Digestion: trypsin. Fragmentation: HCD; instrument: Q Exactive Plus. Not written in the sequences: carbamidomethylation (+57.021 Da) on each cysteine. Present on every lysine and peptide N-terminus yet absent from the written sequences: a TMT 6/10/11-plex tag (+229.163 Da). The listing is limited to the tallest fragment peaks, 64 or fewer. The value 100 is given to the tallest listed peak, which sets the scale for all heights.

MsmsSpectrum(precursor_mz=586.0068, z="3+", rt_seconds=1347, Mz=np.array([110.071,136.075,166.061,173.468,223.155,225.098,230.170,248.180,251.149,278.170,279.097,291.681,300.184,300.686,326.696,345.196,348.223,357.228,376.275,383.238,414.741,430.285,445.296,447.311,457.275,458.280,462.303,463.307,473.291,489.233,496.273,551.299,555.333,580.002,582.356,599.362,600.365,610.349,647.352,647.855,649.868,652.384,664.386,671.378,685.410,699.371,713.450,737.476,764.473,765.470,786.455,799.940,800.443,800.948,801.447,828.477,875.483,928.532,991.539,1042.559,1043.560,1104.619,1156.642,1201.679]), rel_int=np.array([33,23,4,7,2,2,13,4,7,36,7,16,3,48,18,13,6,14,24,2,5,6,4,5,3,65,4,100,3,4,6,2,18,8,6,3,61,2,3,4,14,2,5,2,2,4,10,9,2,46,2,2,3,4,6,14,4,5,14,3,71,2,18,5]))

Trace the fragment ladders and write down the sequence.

Since the precursor at m/z 586.0068 has charge 3+, its neutral mass is 1754.999 Da.

y ladder, starting at 19.018 for water plus a proton, read from the C-terminus:
y1 376.275: +357.257 = K(+229.16)
y2 463.307: +87.032 = S
y3 600.365: +137.058 = H
y4 713.450: +113.085 = L/I
y5 828.477: +115.027 = D
y6 991.539: +163.062 = Y
y7 1104.619: +113.080 = L/I
y8 1201.679: +97.060 = P
Difference between MH+ and the last y ion: 554.33 = an unassigned stretch

b series, N-terminal residue first, counted from a proton (1.007):
b1 345.196: +344.189 = D with the terminal +229.16
b2 458.280: +113.084 = L/I
b3 555.333: +97.053 = P
b4 652.384: +97.051 = P
b5 765.470: +113.086 = L/I
b6 928.532: +163.062 = Y
b7 1043.560: +115.028 = D
b8 1156.642: +113.082 = L/I
The gap from the last b ion to the whole peptide (MH+, less water) is 581.35, which corresponds to an unassigned stretch

The matching peptide is DLPPIYDIHSK; 1754.997 Da is its calculated mass. The masses do not tell L from I, so that choice is not read from the ladders.

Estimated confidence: 99%
Fragment assignments: 376.275 (y1); 463.307 (y2); 600.365 (y3); 300.686 (y3 2+); 713.450 (y4); 357.228 (y4 2+); 828.477 (y5); 414.741 (y5 2+); 991.539 (y6); 496.273 (y6 2+); 1104.619 (y7); 1201.679 (y8); 649.868 (y9 2+); 345.196 (b1); 458.280 (b2); 555.333 (b3); 652.384 (b4); 765.470 (b5); 928.532 (b6); 1043.560 (b7); 1156.642 (b8); 647.352 (b9 2+); 445.296 (y2-H2O); 223.155 (y2-H2O 2+); 582.356 (y3-H2O); 291.681 (y3-H2O 2+); 348.223 (y4-H2O 2+); 430.285 (a2); 737.476 (a5); 580.002 (precursor-H2O 3+); 225.098 (int(HS)); 251.149 (int(IH)); 279.097 (int(YD)); 489.233 (int(PIYD)); 699.371 (int(PPIYDI)); 110.071 (Imm-H); 136.075 (Imm-Y); 230.170 (tag ion); 647.855 (b9 2+ iso1)